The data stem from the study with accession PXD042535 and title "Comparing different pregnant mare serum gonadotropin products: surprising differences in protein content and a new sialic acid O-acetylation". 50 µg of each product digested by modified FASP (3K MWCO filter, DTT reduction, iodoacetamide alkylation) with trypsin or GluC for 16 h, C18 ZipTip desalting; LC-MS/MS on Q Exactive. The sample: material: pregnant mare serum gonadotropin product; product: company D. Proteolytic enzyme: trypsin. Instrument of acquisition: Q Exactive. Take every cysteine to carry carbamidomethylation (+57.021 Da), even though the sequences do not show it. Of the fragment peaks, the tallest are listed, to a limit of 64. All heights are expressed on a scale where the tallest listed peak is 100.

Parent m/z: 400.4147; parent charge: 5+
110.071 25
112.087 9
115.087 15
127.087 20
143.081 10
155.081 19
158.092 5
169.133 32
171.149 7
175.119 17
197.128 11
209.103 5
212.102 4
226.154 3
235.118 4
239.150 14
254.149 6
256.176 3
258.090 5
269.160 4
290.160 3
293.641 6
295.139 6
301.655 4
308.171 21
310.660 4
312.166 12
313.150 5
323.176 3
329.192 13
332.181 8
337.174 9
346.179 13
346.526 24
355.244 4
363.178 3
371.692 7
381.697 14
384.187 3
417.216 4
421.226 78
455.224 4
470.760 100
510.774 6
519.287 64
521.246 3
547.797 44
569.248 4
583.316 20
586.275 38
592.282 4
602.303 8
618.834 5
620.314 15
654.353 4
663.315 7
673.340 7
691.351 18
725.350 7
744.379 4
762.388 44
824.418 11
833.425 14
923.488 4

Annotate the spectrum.
175.12: y1 +R, 329.19: y3 +PG, 586.28: y5 +PC, 293.64: y5^2, 371.69: y6^2 +R, 421.23: y7^2 +V, 470.76: y8^2 +V, 519.29: y9^2 +P, 346.53: y9^3, 547.80: y10^2 +G, 583.32: y11^2 +A, 618.83: y12^2 +A, 654.35: y13^2 +A, 308.17: b3 +VAH, 620.31: b6 +PNT, 310.66: b6^2, 691.35: b7 +A, 346.18: b7^2, 762.39: b8 +A, 381.70: b8^2, 833.43: b9 +A, 417.22: b9^2, 158.09: y1-NH3, 312.17: y3-NH3, 569.25: y5-NH3, 725.35: y6-NH3, 363.18: y6-NH3^2, 824.42: y7-NH3, 923.49: y8-NH3, 510.77: y9-NH3^2, 290.16: b3-H2O, 602.30: b6-H2O, 301.66: b6-H2O^2, 673.34: b7-H2O, 337.17: b7-H2O^2, 744.38: b8-H2O, 115.09: AA-CO internal, 127.09: GP-CO internal, 143.08: AA internal, 155.08: GP internal, 169.13: PV-CO internal, 197.13: PV internal, 209.10: AH internal, 212.10: PN internal, 235.12: HP internal, 254.15: GPV internal, 256.18: VR internal, 258.09: PC internal, 295.14: PNT-H2O internal, 313.15: PNT internal, 355.24: VVR internal, 384.19: PNTA internal, 455.22: PNTAA internal, 110.07: H immonium, 112.09: R-NH3 immonium

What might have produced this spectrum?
{"VAHPNTAAAAGPVVRPCPGR": 0.99}

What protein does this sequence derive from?
Alpha-2-HS-glycoprotein (AHSG, A0A5F5Q0V8), residues 338 to 357.

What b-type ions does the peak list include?
b3, b6, b7, b8 and b9.

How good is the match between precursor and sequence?
The computed m/z is 400.4148; the error is therefore -0.3 ppm.

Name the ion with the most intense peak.
m/z 470.760 is due to y8^2, that is, the last 8 residues (VVRPCPGR), charge 2+.